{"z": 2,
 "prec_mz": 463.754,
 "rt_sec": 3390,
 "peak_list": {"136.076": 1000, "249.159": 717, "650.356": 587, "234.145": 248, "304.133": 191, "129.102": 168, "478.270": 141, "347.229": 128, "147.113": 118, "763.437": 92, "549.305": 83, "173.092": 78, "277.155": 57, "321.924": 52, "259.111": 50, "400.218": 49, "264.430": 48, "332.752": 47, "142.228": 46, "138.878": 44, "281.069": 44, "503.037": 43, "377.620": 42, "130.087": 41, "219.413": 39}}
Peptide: YITAMLSK
Match confidence: 99%
Intensity explained: 88%
Bond coverage: 7 of 7
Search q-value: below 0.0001
Measured neutral mass: 925.493 Da
Order not shown by the fragments: none
Assigned peaks:
ion	m/z
Imm-Y	136.076
a2	249.159
y6	650.356
y2	234.145
int. TAM	304.133
y1-H2O	129.102
y4	478.270
y3	347.229
y1	147.113
y7	763.437
y5	549.305
int. TA	173.092
b2	277.155
y1-NH3	130.087

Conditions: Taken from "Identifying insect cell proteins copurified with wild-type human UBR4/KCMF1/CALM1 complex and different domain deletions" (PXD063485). Sample: Trichoplusia ni. The sample: strain: High Five cells; material: purified recombinant human UBR4/KCMF1/CALM1 complex with copurified insect proteins; extract: HisTrap affinity and size-exclusion purification. Protein digestion was performed with trypsin. Mass spectrometer: Orbitrap Exploris 480. Fragmentation method: HCD.